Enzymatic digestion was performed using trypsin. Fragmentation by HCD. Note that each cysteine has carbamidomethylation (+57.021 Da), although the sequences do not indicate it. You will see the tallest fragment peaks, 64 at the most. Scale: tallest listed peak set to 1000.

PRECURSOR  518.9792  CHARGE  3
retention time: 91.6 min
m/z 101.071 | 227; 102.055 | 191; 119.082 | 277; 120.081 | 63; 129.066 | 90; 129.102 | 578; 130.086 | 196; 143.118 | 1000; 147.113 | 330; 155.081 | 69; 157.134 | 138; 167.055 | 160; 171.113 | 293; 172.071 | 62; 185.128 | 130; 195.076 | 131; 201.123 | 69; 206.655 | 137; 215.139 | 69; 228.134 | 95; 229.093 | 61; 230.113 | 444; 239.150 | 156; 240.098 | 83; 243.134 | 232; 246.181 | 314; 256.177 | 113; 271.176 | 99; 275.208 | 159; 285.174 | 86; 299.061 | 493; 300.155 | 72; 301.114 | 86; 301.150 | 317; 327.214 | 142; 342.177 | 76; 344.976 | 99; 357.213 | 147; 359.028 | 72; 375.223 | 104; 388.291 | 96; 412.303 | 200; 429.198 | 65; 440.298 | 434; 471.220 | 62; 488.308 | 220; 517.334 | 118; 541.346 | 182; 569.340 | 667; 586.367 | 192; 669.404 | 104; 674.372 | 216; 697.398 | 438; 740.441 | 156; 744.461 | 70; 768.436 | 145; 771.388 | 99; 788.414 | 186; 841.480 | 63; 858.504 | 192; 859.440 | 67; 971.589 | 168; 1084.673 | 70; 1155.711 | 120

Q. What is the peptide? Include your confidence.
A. AVTQALLNNLEIKK
Confidence: 0.99

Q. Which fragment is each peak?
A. Q immonium = 101.071; E immonium = 102.055; y1-H2O = 129.102; y1-NH3 = 130.086; a2 = 143.118; y1 = 147.113; b2 = 171.113; y2 = 275.208; TQA internal = 301.150; LNN internal = 342.177; y3 = 388.291; NNLE internal = 471.220; y4 = 517.334; y6 = 744.461; y7-NH3 = 841.480; y7 = 858.504; y8 = 971.589; y9 = 1084.673; y10 = 1155.711
Likely also present: VRALEQANGELEVK [z=3] - y2 = 246.181; b2 = 256.177; b3 = 327.214; y3 = 375.223; b4 = 440.298; y4 = 488.308; b5 = 569.340; y6 = 674.372; b6 = 697.398; b7 = 768.436; y7 = 788.414